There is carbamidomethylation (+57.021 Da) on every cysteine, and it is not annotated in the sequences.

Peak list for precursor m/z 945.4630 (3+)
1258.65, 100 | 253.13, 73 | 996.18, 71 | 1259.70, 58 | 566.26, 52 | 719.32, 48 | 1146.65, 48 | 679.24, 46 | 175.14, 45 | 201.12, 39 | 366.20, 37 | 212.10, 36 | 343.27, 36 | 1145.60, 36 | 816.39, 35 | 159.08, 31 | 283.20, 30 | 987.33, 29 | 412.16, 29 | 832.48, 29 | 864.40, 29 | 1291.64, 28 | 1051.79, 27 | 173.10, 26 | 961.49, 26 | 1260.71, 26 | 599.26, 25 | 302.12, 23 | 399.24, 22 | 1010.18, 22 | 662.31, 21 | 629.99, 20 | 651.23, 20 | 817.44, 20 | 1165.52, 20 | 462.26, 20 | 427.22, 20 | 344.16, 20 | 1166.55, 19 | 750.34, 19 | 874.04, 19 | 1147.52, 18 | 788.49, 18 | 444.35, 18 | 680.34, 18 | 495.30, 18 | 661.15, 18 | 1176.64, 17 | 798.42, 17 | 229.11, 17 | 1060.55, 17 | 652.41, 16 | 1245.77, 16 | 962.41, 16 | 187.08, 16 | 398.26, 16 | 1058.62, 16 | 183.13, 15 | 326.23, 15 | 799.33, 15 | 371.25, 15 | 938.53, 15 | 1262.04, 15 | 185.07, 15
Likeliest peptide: DHIEAIANWDPNAEPSIEIQFTPAR 0.99
Mods: none; Molecular formula: C126H188N34O41; Calculated monoisotopic mass: 2833.3671 Da; Error: +0.0 ppm; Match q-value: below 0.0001; Protein: Aconitate hydratase A (acnA, A0QX20)
What each peak is:
1258.65, 100 y11 | 253.13, 73 b2 | 996.18, 71 ? | 1259.70, 58 y11 M+1 | 566.26, 52 b5 | 719.32, 48 y6 | 1146.65, 48 ? | 679.24, 46 b6 | 175.14, 45 y1 | 201.12, 39 ? | 366.20, 37 b3 | 212.10, 36 ? | 343.27, 36 y3 | 1145.60, 36 ? | 816.39, 35 ? | 159.08, 31 Imm-W | 283.20, 30 ? | 987.33, 29 ? | 412.16, 29 ? | 832.48, 29 y7 | 864.40, 29 b8 | 1291.64, 28 y23^2 | 1051.79, 27 ? | 173.10, 26 ? | 961.49, 26 y8 | 1260.71, 26 ? | 599.26, 25 ? | 302.12, 23 ? | 399.24, 22 ? | 1010.18, 22 ? | 662.31, 21 ? | 629.99, 20 y11^2 | 651.23, 20 ? | 817.44, 20 ? | 1165.52, 20 b10 | 462.26, 20 ? | 427.22, 20 y4-NH3 | 344.16, 20 ? | 1166.55, 19 ? | 750.34, 19 b7 | 874.04, 19 ? | 1147.52, 18 ? | 788.49, 18 ? | 444.35, 18 y4 | 680.34, 18 b6 M+1 | 495.30, 18 b4 | 661.15, 18 ? | 1176.64, 17 ? | 798.42, 17 ? | 229.11, 17 y2-NH3 | 1060.55, 17 ? | 652.41, 16 ? | 1245.77, 16 ? | 962.41, 16 y8 M+1 | 187.08, 16 ? | 398.26, 16 ? | 1058.62, 16 b19^2 | 183.13, 15 ? | 326.23, 15 y3-NH3 | 799.33, 15 ? | 371.25, 15 ? | 938.53, 15 ? | 1262.04, 15 ? | 185.07, 15 ?

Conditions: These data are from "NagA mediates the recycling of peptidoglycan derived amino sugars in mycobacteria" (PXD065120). Species sampled: Mycolicibacterium smegmatis. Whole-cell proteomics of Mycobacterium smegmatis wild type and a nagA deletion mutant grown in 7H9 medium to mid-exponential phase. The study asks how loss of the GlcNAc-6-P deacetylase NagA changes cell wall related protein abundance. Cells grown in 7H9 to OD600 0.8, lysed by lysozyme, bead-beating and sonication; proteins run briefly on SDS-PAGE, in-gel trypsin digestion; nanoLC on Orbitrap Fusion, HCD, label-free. Conditions of this sample: material: whole cells; medium: Middlebrook 7H9; time: mid-exponential phase (OD600 0.8); genotype: nagA deletion mutant. Proteolysis was carried out with trypsin. Instrument for these spectra: Orbitrap Fusion. Fragment masses are of low resolution, good to about 0.5 m/z.